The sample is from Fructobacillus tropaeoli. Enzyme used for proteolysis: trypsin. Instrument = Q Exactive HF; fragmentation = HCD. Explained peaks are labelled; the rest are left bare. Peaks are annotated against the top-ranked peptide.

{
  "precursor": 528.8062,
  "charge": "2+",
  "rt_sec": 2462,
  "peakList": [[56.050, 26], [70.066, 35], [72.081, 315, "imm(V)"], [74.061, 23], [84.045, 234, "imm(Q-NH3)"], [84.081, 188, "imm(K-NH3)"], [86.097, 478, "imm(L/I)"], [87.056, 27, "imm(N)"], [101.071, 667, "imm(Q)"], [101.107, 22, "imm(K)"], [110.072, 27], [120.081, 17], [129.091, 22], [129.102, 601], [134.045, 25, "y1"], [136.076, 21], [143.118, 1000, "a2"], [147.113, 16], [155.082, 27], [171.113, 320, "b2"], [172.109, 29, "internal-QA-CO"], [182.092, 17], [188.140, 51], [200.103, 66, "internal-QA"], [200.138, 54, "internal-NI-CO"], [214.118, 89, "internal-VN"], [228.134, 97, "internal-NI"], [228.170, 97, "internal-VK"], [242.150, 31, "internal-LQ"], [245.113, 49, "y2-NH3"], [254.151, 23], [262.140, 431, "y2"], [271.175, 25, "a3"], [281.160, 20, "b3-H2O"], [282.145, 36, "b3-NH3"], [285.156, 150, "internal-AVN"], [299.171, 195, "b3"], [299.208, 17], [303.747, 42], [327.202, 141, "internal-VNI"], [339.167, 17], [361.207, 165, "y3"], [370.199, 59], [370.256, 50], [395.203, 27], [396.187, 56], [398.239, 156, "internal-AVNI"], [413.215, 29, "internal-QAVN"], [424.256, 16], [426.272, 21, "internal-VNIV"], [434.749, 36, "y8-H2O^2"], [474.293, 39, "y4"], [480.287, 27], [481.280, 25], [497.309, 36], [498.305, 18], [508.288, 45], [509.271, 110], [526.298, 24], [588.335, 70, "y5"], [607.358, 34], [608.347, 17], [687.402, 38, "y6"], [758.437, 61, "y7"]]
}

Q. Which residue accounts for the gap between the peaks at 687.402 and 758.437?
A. The gap comes to 71.035. The residue that fits is alanine (A), residue mass 71.037.

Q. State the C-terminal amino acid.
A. The residue is aspartate (D).

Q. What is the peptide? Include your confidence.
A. GLQAVNIVKD
ID confidence: 99%
Close rivals: n/a